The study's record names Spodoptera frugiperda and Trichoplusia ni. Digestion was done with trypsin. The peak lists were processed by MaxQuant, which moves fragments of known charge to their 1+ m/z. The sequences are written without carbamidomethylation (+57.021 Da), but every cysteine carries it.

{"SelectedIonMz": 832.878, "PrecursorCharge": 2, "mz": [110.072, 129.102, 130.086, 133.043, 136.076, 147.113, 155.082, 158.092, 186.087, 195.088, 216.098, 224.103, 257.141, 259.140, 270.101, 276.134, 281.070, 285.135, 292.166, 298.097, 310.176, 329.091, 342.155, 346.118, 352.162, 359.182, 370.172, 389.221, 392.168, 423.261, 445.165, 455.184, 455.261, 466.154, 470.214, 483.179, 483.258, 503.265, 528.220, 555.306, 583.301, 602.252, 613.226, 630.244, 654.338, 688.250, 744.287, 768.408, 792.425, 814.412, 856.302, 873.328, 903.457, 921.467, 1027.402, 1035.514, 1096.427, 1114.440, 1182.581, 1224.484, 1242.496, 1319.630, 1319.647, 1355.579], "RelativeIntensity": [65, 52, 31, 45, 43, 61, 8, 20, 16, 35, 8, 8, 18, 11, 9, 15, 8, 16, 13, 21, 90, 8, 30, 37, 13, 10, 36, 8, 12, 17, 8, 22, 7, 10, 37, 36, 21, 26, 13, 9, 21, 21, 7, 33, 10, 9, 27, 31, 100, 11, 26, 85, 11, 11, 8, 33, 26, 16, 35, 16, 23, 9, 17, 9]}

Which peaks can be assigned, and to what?
Imm-H (110.072), y1-H2O (129.102), y1-NH3 (130.086), Imm-C(cam) (133.043), Imm-Y (136.076), y1 (147.113), PG internal (155.082), a2 (158.092), b2 (186.087), SQ internal (216.098), HF-CO internal (257.141), CH-CO internal (270.101), HF internal (285.135), y2-H2O (292.166), CH internal (298.097), y2 (310.176), b3-NH3 (329.091), b3 (346.118), PGSQ internal (370.172), y3 (423.261), CHF internal (445.165), a4 (455.184), b4-NH3 (466.154), b4 (483.179), PGSQI internal (483.258), HFNE internal (528.220), a5 (602.252), b5 (630.244), b6 (744.287), y7 (792.425), b7-NH3 (856.302), b7 (873.328), y8-H2O (903.457), y8 (921.467), b9 (1027.402), y9 (1035.514), b10-H2O (1096.427), b10 (1114.440), y10 (1182.581), b11-H2O (1224.484), b11 (1242.496), y11 (1319.630), b12 (1355.579)

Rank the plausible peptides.
NACHFNEPGSQIYK (prob. 99%)

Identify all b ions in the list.
b2, b3, b4, b5, b6, b7, b9, b10, b11 and b12.

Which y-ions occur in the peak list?
y1, y2, y3, y7, y8, y9, y10 and y11.

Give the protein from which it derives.
Protein polybromo-1 isoform X1 (LOC118270246, A0A9R0DVM1, Spodoptera frugiperda), residues 259 to 272 (shared; other genes: 3).